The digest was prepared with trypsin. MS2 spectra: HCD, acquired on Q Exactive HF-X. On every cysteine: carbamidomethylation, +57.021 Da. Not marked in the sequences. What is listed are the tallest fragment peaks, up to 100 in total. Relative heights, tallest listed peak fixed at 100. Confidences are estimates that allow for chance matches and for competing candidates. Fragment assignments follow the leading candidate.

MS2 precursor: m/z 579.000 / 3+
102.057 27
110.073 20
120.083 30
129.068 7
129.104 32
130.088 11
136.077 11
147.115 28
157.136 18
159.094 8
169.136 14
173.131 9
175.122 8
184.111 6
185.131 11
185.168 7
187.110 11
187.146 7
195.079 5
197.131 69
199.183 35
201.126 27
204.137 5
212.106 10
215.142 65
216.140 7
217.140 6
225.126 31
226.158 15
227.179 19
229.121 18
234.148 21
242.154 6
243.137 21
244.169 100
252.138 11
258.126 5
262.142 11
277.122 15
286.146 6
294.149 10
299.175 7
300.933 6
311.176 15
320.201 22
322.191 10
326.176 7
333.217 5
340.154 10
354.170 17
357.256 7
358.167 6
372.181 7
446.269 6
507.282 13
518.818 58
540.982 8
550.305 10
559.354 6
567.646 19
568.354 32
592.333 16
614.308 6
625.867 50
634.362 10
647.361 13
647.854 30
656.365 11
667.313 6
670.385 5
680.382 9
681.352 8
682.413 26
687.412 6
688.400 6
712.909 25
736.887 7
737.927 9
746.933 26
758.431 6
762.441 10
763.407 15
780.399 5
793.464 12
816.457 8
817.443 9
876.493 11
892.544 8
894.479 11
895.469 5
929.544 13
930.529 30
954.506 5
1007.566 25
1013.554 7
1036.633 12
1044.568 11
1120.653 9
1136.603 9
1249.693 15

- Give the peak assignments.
  147.115  y(1)
234.148  y(2)
333.217  y(3)
634.362  y(6)
763.407  y(7)
876.493  y(8)
1013.554  y(9)
507.282  y(9)^2+
592.333  y(11)^2+
656.365  y(12)^2+
712.909  y(13)^2+
762.441  y(14)^2+
540.982  y(15)^3+
212.106  b(2)
311.176  b(3)
129.104  y(1)-18
130.088  y(1)-17
216.140  y(2)-18
647.361  y(12)-18^2+
647.854  y(12)-17^2+
195.079  b(2)-17
294.149  b(3)-17
184.111  a(2)
299.175  internal IQG
102.057  imm. E
110.073  imm. H
120.083  imm. F

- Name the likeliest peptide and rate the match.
  1. NPVIQGIHLEGPFVSK [high, 99%]
Further peaks fit a co-eluting peptide: ELEIDVPLRSPEIPK, charge 3, m/z 578.99; its peaks: b(2) 243.137, y(2) 244.169, y(3) 357.256, b(3) 372.181, y(6) 670.385, y(9) 1036.633, b(11) 1249.693